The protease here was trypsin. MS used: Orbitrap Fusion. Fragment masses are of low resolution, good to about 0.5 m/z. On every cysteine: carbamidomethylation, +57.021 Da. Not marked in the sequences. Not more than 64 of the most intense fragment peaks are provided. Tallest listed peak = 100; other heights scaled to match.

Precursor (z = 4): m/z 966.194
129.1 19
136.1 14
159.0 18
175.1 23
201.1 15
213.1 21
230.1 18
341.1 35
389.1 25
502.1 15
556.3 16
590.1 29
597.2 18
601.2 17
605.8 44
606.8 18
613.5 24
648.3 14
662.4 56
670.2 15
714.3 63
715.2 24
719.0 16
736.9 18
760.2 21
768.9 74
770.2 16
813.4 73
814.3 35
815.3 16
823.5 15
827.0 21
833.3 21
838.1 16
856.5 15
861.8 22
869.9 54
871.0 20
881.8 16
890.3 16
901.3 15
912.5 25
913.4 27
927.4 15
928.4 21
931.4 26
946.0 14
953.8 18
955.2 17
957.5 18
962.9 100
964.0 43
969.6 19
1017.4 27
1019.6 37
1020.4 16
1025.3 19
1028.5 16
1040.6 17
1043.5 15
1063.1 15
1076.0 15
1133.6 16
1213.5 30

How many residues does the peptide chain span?
The peptide has 33 residues.

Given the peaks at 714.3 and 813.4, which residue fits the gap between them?
The spacing of 99.1 matches valine (V), whose residue mass is 99.1.

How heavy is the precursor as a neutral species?
It is 3860.747 Da, since (m/z − 1.00728) × 4 gives that value.

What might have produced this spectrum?
IMRPTDVPDQGLLCDLLWSDPDKDTM(ox)GWGENDR [very high]

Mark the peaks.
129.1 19 n/a
136.1 14 n/a
159.0 18 immonium W
175.1 23 y1
201.1 15 b3++
213.1 21 n/a
230.1 18 n/a
341.1 35 n/a
389.1 25 n/a
502.1 15 n/a
556.3 16 n/a
590.1 29 y5
597.2 18 n/a
601.2 17 n/a
605.8 44 b11++
606.8 18 n/a
613.5 24 n/a
648.3 14 n/a
662.4 56 b12++
670.2 15 n/a
714.3 63 b6
715.2 24 b6 iso1
719.0 16 b13++
736.9 18 n/a
760.2 21 n/a
768.9 74 y13++
770.2 16 n/a
813.4 73 b7
814.3 35 b7 iso1
815.3 16 n/a
823.5 15 n/a
827.0 21 n/a
833.3 21 y7
838.1 16 n/a
856.5 15 b15++
861.8 22 n/a
869.9 54 y15++
871.0 20 n/a
881.8 16 n/a
890.3 16 n/a
901.3 15 n/a
912.5 25 n/a
913.4 27 b16++
927.4 15 n/a
928.4 21 n/a
931.4 26 n/a
946.0 14 n/a
953.8 18 n/a
955.2 17 n/a
957.5 18 n/a
962.9 100 y16++
964.0 43 n/a
969.6 19 b17++
1017.4 27 n/a
1019.6 37 y17++
1020.4 16 n/a
1025.3 19 b9
1028.5 16 n/a
1040.6 17 n/a
1043.5 15 n/a
1063.1 15 n/a
1076.0 15 y18++
1133.6 16 y19++
1213.5 30 y20++